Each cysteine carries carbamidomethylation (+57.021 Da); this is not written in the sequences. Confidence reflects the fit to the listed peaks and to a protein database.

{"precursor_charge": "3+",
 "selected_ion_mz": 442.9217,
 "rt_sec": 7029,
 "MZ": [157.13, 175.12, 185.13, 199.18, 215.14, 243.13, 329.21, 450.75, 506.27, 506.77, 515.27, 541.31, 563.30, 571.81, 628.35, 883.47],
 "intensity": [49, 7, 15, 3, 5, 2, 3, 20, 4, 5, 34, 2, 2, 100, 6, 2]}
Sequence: ALLENEVNRLR (prob. 99%)
Calculated monoisotopic mass: 1325.7415 Da
Precursor mass error: +1.3 ppm
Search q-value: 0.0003
Precursor neutral mass: 1325.743 Da
Residues whose order the peaks leave open: N5-E6, V7-L10
Fragment annotation: y1 at 175.12, y5(2+) at 329.21, y7(2+) at 450.75, y8(2+) at 515.27, y9(2+) at 571.81, y10(2+) at 628.35, b2 at 185.13, y4-17 at 541.31, y8-18(2+) at 506.27, y9-17(2+) at 563.30, a2 at 157.13, int LE-28 at 215.14, int LE at 243.13

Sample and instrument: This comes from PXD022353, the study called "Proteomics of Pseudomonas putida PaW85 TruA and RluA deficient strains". Origin (species): Pseudomonas putida KT2440. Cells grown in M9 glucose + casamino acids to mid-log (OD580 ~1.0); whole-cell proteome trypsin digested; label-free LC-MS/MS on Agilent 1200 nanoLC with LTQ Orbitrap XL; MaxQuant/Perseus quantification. Conditions of this sample: strain: PaW85 (KT2440 isogenic); material: whole cells; genotype: truA deletion; medium: M9 glucose + casamino acids; time: mid-log phase. Proteins were subjected to digestion with trypsin. Spectra were acquired on LTQ Orbitrap XL.